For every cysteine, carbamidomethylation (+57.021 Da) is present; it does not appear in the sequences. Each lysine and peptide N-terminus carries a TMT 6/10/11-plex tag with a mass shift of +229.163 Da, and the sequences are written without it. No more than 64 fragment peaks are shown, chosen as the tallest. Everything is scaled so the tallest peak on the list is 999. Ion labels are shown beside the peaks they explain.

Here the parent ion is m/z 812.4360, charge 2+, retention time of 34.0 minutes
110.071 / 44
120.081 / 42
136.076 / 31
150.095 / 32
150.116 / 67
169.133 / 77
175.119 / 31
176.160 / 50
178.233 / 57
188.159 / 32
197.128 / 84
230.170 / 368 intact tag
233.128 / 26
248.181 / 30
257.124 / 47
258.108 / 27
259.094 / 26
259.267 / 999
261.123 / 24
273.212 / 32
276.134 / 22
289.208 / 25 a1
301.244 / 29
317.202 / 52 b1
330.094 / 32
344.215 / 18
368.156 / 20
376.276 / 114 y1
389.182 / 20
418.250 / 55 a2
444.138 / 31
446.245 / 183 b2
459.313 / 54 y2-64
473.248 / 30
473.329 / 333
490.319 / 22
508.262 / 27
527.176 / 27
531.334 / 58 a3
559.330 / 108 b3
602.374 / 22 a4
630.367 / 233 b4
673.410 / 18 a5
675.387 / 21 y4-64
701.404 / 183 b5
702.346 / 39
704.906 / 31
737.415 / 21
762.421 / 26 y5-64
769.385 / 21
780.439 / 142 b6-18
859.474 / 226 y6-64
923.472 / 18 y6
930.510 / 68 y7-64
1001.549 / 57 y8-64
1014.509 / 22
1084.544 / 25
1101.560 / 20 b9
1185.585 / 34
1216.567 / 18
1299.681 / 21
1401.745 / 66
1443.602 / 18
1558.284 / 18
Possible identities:
1. SEIAAPSSEM(ox)K (near certain, 99%)
Mass error: -1.0 ppm; Bond coverage: 7 of 10; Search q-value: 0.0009; Source protein: Alkaline phosphatase synthesis transcriptional regulatory protein PhoP (phoP, P13792); Protein positions: 121-131; Species: Bacillus subtilis; Order not fixed by the main ion series: P6-E9

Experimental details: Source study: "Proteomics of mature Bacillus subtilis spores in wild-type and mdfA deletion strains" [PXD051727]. Sample: Bacillus subtilis PY79. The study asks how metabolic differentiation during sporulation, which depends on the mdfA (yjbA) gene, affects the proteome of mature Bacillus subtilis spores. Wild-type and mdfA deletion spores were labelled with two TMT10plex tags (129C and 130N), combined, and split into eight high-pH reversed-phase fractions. Sample conditions: strain: PY79; material: mature spores; extract: high pH reversed-phase peptide fraction; fraction: 2. The digestion used trypsin. Instrument = Orbitrap Fusion.